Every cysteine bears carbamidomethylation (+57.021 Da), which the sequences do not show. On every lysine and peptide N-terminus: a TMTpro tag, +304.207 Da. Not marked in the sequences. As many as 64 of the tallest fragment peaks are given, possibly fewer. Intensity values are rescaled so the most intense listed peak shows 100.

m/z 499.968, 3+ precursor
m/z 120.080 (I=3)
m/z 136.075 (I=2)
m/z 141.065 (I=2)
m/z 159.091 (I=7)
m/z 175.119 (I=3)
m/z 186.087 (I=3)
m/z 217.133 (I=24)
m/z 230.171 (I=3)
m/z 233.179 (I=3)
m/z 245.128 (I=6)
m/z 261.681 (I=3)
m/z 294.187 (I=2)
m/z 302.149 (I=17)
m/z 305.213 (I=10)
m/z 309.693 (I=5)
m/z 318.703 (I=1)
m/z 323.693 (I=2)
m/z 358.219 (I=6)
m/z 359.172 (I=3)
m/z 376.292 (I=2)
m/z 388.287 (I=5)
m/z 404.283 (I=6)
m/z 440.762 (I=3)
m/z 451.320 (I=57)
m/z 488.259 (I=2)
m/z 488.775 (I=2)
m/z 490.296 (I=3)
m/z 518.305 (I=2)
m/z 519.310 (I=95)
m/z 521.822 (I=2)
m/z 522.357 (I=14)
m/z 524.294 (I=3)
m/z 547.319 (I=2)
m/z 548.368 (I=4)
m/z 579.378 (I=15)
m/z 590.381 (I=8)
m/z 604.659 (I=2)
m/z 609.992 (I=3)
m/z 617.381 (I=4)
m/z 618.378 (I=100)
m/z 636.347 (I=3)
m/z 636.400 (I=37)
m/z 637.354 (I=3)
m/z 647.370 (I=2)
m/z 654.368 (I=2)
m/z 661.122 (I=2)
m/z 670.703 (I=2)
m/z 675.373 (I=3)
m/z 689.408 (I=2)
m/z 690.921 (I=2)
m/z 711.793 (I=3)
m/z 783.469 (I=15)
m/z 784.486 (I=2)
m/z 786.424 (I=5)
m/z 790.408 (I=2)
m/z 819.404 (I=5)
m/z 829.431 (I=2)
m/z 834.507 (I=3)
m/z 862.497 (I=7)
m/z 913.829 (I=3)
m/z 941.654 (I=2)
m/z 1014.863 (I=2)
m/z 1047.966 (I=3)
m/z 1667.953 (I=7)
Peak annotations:
m/z 120.08: immonium F
m/z 186.09: internal GGA
m/z 217.13: internal PF-CO
m/z 245.13: internal PF
m/z 261.68: y2²⁺
m/z 302.15: internal PFG
m/z 305.21: intact tag
m/z 318.70: y4²⁺
m/z 359.17: internal PFGG
m/z 404.28: b1
m/z 440.76: y6²⁺
m/z 451.32: y1
m/z 490.30: y7²⁺
m/z 519.31: b2
m/z 522.36: y2
m/z 579.38: y3
m/z 590.38: a3
m/z 618.38: b3
m/z 636.40: y4
m/z 783.47: y5
m/z 834.51: a5
m/z 862.50: b5
Candidate: VDVPFGGAK
Probability correct: 99%
PTMs: only the fixed ones
Formula: C57[13C]14H114N12[15N]4O18
Monoisotopic mass: 1496.8848 Da
Intensity explained: 78%
Cleavages seen: 8 of 8
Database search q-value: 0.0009
Measured neutral mass: 1496.882 Da
Order taken from the database: none

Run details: The specimen is from Homo sapiens. Sample conditions: run type: fraction series; material: spinal cord tissue; extract: high-pH reversed-phase peptide fraction; fraction: 06. Digestion was done with trypsin. Instrument = Orbitrap Astral; fragmentation = HCD.